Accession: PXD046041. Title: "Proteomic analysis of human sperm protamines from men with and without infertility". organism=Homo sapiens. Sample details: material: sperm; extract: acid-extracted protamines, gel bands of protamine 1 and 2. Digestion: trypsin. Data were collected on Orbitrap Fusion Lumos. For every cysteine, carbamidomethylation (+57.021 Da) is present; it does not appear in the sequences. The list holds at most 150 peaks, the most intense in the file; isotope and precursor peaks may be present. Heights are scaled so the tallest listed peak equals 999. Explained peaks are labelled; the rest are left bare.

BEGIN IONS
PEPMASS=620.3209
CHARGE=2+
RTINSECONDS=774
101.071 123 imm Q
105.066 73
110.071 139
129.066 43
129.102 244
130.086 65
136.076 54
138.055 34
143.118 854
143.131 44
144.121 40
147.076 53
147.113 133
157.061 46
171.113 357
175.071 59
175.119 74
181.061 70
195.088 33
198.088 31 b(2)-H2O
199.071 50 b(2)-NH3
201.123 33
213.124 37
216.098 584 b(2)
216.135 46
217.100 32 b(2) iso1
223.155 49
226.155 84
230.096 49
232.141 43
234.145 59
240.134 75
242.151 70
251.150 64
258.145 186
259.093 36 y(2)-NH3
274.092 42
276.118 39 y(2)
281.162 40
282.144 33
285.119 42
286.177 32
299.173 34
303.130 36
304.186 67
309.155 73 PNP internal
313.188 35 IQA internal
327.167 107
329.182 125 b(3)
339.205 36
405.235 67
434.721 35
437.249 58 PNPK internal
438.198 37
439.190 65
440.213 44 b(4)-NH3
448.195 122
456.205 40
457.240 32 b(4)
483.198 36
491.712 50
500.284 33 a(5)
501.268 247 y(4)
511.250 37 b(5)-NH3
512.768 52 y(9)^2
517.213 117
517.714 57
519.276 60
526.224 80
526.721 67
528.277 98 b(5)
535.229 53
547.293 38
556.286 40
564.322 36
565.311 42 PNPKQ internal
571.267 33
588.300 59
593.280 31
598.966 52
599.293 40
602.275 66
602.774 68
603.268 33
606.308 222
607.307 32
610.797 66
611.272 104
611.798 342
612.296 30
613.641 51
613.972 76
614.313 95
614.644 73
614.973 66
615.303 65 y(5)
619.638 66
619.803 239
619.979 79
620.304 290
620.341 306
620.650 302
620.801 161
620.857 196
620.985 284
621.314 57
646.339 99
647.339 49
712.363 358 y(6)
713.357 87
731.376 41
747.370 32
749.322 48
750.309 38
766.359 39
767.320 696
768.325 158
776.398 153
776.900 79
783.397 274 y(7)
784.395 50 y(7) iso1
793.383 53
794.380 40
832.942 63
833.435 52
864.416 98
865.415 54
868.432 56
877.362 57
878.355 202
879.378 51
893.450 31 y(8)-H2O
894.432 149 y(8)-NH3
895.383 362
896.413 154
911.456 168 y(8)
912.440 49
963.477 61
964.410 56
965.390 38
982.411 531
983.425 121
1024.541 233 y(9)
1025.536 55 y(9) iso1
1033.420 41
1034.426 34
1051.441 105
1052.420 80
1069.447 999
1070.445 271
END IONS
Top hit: SQIQAPNPKQE [99%]
Calculated monoisotopic mass: 1238.6255 Da
Explained intensity: 19%
Bond coverage: 7 of 10
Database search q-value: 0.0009
From protein: Semenogelin-1 (SEMG1, P04279)
Location: 386-396
Species: Homo sapiens
Observed mass: 1238.627 Da
Termini: one end was not made by the enzyme
Stretches of unproven order: S1-Q2, P8-K9, Q10-E11